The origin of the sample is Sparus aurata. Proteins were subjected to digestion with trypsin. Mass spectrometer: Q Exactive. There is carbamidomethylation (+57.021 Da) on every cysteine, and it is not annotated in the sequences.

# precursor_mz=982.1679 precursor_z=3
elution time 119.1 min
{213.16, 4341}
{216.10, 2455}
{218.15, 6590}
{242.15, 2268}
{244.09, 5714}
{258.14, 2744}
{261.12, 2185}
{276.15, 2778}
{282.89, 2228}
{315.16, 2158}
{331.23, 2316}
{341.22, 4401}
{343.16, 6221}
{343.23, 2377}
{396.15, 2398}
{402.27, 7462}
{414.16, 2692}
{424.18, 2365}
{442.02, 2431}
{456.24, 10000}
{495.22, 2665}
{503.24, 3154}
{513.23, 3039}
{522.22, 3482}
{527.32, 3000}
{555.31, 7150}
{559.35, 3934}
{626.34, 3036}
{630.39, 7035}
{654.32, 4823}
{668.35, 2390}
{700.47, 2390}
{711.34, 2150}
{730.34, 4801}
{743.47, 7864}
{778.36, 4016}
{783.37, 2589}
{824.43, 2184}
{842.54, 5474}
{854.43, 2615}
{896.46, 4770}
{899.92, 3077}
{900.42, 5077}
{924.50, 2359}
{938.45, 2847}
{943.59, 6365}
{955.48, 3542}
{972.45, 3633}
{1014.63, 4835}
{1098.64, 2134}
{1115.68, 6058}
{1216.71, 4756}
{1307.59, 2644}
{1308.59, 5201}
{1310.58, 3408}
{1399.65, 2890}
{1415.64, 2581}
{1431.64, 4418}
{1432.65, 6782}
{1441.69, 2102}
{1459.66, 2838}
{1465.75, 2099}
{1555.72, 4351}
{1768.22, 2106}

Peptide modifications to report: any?
Yes, it bears citrullination on R25.

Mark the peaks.
- y2 +AK, 218.15
- y3 +I, 331.23
- y4 +A, 402.27
- y5 +R(cit), 559.35
- y6 +A, 630.39
- y7 +L, 743.47
- y8 +V, 842.54
- y9 +T, 943.59
- y10 +A, 1014.63
- y11 +T, 1115.68
- y12 +T, 1216.71
- b2 +LV, 213.16
- b3 +Q, 341.22
- b4 +D, 456.24
- b5 +V, 555.31
- b6 +A, 626.34
- b8 +NN, 854.43
- b9 +T, 955.48
- y11-17, 1098.64
- b9-17, 938.45
- b12-17, 1310.58
- a5, 527.32
- NT internal, 216.10
- QD internal, 244.09
- VQD internal, 343.16

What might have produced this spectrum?
LVQDVANNTNEEAGDGTTTATVLAR(cit)AIAK (prob. 90%)

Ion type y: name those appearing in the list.
y2, y3, y4, y5, y6, y7, y8, y9, y10, y11 and y12.